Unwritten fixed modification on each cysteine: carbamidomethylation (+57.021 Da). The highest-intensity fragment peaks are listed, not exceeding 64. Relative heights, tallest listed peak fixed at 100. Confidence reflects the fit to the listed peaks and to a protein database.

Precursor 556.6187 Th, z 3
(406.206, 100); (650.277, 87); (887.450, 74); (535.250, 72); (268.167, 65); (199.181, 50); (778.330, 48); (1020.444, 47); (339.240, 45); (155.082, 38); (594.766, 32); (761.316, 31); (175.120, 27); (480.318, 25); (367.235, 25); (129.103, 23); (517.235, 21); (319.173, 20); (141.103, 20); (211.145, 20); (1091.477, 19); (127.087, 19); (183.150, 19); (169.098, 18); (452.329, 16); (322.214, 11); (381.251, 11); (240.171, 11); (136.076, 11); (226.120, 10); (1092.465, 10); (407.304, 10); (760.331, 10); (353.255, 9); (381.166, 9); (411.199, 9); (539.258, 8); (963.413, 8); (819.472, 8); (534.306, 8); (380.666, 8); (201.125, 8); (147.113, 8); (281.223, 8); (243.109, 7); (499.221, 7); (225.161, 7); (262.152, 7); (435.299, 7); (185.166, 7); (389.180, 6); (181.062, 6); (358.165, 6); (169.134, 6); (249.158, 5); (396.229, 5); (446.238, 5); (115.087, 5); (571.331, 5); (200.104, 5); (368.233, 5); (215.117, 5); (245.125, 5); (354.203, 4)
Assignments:
ion	m/z
y1+ +R	175.12
y2+ +S	262.15
y3+ +G	319.17
y4+ +S	406.21
y5+ +E	535.25
y6+ +D	650.28
y7+ +Q	778.33
y10+ +GGA	963.41
y11+ +G	1020.44
y12+ +A	1091.48
y13++ +P	594.77
b2+ +GP	155.08
b3+ +L	268.17
b4+ +V	367.24
b5+ +L	480.32
b10+	819.47
y2-NH3+	245.13
y4-NH3+	389.18
y5-H2O+	517.24
y7-H2O+	760.33
y7-NH3+	761.32
y7-H2O++	380.67
a2+	127.09
a3+	240.17
a4+	339.24
internal-PA-CO	141.10
internal-PA	169.10
internal-PL-CO	183.15
internal-AQ	200.10
internal-PL	211.15
internal-PAG	226.12
internal-AGGG	243.11
internal-VLPA	381.25
internal-PAGGGA	411.20
Matches:
1. GPLVLPAGGGAQDESGSR (99%)
Mass error: +4.1 ppm
Intensity explained: 72%
Protein match: PWWP domain-containing DNA repair factor 3A (PWWP3A, Q2TAK8)
Taxon: Homo sapiens
Measured neutral mass: 1666.834 Da
Order not shown by the fragments: G1-P2

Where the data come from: The origin of the sample is Homo sapiens. The proteins underwent trypsin digestion. Peptides were fragmented with HCD.